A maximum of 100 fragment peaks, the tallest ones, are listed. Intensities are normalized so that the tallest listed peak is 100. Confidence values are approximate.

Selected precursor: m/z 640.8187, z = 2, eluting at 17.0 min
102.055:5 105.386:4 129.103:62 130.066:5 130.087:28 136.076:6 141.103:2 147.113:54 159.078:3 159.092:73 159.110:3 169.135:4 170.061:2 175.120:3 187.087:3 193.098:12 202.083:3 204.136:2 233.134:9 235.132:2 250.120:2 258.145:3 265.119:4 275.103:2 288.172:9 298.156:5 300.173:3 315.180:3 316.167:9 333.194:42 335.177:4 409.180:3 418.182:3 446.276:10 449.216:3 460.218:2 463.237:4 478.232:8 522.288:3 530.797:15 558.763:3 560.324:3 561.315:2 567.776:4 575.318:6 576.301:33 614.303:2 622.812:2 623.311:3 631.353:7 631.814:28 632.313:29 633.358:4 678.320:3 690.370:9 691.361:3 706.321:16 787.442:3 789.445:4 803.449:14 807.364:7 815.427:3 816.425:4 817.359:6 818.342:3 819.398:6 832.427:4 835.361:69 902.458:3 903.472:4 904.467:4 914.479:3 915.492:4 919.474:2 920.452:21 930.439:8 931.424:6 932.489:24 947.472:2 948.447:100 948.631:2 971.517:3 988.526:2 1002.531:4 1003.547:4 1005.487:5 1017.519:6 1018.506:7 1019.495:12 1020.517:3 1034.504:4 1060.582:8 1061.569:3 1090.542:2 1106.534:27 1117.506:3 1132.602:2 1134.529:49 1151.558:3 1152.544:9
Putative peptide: EYRQEELWK
ID confidence: 99%
Elemental formula: C58H85N15O18
Mass error: +2.5 ppm
Matched intensity: 70%
From protein: NADH-dependent phenylglyoxylate dehydrogenase subunit epsilon (DEACI_1343, A0A8S0X4C0)
Position in protein: 410-418
Taxon: Acididesulfobacillus acetoxydans
Neutral mass: 1279.623 Da
Residues whose order the peaks leave open: Q4-E5
Annotated peaks:
102.055  a1
129.103  y1-H2O
130.087  y1-NH3
136.076  immonium Y
147.113  y1
159.092  immonium W
265.119  a2
275.103  b2-H2O
300.173  int LW
316.167  y2-NH3
333.194  y2
409.180  b6-H2O^2
418.182  b6^2
446.276  y3
449.216  b3
558.763  b8-H2O^2
567.776  b8^2
575.318  y4
576.301  y8^2
631.814  prec-H2O^2
632.313  prec-NH3^2
678.320  a5
706.321  b5
807.364  a6
817.359  b6-H2O
818.342  b6-NH3
832.427  y6
835.361  b6
920.452  a7
930.439  b7-H2O
931.424  b7-NH3
948.447  b7
988.526  y7
1106.534  a8
1117.506  b8-NH3
1134.529  b8

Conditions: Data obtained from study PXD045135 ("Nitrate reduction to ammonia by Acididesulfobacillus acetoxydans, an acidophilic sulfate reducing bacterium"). Origin (species): Acididesulfobacillus acetoxydans. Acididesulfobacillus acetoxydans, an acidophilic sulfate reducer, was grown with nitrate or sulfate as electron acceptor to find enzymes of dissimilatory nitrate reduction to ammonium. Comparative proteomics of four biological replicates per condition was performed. Cells sonicated, proteins reduced, alkylated, captured by protein aggregation capture, trypsin digested, C8 cleanup; nanoLC EASY-nLC1000 C18 50 min gradient, Orbitrap Exploris 480 DDA, MaxQuant LFQ. Protease used: trypsin. The fragmentation method was HCD, and the measurements were made on Orbitrap Exploris 480.